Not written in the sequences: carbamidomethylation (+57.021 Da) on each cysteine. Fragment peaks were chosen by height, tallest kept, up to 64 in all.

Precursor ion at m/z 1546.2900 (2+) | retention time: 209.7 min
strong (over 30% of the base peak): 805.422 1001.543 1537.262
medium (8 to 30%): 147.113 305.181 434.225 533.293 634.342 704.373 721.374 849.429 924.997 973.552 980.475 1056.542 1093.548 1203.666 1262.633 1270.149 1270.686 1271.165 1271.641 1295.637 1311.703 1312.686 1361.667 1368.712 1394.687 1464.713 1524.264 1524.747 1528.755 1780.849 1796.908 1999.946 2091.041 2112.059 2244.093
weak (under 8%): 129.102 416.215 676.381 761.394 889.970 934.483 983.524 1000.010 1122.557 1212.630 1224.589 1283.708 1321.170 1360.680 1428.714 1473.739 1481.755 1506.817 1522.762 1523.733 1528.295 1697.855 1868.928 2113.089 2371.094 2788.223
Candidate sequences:
- ERASFITPVPGGVGPMTVAMLMQSTVESAK	99%
Chemical formula: C134H223N35O42S3
Theoretical neutral mass: 3090.5552 Da
Mass error: +3.3 ppm
Share of listed intensity explained: 70%
Backbone bonds with an ion: 19 of 29
Source protein: C-1-tetrahydrofolate synthase, cytoplasmic (MTHFD1, P11586)
Protein positions: 263-292
Taxon: Homo sapiens
Precursor neutral mass: 3090.565 Da
Order not shown by the fragments: R2-I6, P8-V9, P10-G12, P15-T17, S28-A29
Assignments: y(1)-H2O = 129.10 | y(1) = 147.11 | y(3) = 305.18 | y(4)-H2O = 416.22 | y(4) = 434.23 | y(5) = 533.29 | y(6) = 634.34 | a(6) = 676.38 | b(6) = 704.37 | y(7) = 721.37 | b(7) = 805.42 | y(8) = 849.43 | b(18)-H2O 2+ = 889.97 | b(19) 2+ = 934.48 | y(9) = 980.48 | b(9)-H2O = 983.52 | b(20) 2+ = 1000.01 | b(9) = 1001.54 | b(21) 2+ = 1056.54 | y(10) = 1093.55 | b(12) = 1212.63 | y(11) = 1224.59 | b(25)-NH3 2+ = 1271.64 | a(13) = 1283.71 | y(12) = 1295.64 | b(13) = 1311.70 | b(26)-NH3 2+ = 1321.17 | b(14) = 1368.71 | y(13) = 1394.69 | b(28)-H2O 2+ = 1428.71 | b(29)-NH3 2+ = 1464.71 | y(29) 2+ = 1481.76 | prec-H2O 2+ = 1537.26 | b(17) = 1697.86 | y(17) = 1780.85 | b(18) = 1796.91 | y(21) = 2091.04 | b(21) = 2112.06

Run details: Source species: Homo sapiens. Sample conditions: method: Q Exactive, LC-MS/MS. The sample was digested using trypsin. The fragments were produced by HCD.